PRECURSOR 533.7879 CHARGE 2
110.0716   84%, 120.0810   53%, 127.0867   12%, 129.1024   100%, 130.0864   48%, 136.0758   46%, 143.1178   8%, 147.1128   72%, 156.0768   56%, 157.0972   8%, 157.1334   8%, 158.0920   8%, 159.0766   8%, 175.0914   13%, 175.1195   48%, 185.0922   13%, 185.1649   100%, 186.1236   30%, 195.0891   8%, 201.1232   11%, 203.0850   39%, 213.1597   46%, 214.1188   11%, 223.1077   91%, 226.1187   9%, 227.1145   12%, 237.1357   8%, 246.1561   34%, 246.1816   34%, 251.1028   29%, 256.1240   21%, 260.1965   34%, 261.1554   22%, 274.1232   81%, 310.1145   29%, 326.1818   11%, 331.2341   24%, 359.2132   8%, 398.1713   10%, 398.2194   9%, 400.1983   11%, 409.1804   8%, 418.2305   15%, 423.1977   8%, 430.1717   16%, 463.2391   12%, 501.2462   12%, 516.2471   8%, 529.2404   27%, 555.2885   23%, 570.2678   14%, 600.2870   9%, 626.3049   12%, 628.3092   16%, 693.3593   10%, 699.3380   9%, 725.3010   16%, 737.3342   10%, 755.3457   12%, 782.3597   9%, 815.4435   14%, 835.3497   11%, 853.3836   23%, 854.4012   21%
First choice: VLVEYHVAH - near certain, 98%
PTMs: none; Monoisotopic mass: 1065.5607 Da; Precursor error: +0.5 ppm; Explained intensity: 28%; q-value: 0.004; Termini: one end was not made by the enzyme; Residues whose order the peaks leave open: V1-L2
Fragment annotation: y(1) at 156.0768, y(2) at 227.1145, y(3) at 326.1818, y(4) at 463.2391, y(5) at 626.3049, y(6) at 755.3457, b(2) at 213.1597, y(6)-H2O at 737.3342, a(2) at 185.1649, int(YHV) at 400.1983, int(EYH) at 430.1717, int(VEYH) at 529.2404, H immonium at 110.0716, Y immonium at 136.0758

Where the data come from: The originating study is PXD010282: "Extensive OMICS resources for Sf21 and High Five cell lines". The study's record names Spodoptera frugiperda and Trichoplusia ni. Digestion: trypsin. The software merged each recognised isotope cluster into one peak at charge 1.